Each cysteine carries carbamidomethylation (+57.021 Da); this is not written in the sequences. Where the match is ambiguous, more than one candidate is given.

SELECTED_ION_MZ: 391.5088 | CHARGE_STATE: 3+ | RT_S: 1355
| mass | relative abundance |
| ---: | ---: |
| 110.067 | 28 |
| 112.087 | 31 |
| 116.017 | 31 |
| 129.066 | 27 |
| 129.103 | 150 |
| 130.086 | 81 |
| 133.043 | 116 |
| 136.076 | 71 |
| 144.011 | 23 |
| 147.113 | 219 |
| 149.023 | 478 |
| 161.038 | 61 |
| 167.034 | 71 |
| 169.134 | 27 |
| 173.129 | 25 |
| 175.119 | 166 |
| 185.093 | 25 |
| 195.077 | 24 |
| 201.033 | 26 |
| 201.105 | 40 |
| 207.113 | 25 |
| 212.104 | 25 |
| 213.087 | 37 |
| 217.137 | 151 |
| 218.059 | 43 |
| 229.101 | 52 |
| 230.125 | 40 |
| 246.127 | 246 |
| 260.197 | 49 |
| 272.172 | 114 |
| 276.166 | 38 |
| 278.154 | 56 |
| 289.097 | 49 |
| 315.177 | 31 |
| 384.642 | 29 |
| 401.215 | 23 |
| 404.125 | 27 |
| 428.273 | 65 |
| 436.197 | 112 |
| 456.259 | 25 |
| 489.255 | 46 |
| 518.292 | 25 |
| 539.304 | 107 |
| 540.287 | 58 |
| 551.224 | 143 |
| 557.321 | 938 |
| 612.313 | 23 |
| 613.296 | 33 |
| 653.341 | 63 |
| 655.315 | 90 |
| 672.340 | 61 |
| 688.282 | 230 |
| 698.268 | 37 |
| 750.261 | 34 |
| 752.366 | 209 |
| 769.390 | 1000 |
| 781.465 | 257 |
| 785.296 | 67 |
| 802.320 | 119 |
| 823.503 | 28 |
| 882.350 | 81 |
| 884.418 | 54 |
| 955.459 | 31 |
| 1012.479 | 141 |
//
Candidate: CGADPDERPR (firm, 99%)
Share of listed intensity explained: 50%
Cleavages seen: 9 of 9
Cleavage: one end was not made by the enzyme
Fragment matches: [(112.087, "imm. R-NH3"), (129.066, "GA internal"), (133.043, "a1"), (175.119, "y1"), (185.093, "DP-CO internal"), (213.087, "DP internal"), (218.059, "b2"), (272.172, "y2"), (289.097, "b3"), (404.125, "b4"), (428.273, "y3"), (539.304, "y4-H2O"), (540.287, "y4-NH3"), (557.321, "y4"), (655.315, "y5-NH3"), (672.340, "y5"), (752.366, "y6-NH3"), (769.390, "y6"), (884.418, "y7"), (955.459, "y8"), (1012.479, "y9")]

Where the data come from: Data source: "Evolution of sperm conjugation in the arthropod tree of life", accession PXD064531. Proteolytic enzyme: trypsin. Mass spectrometer: Orbitrap Fusion Lumos.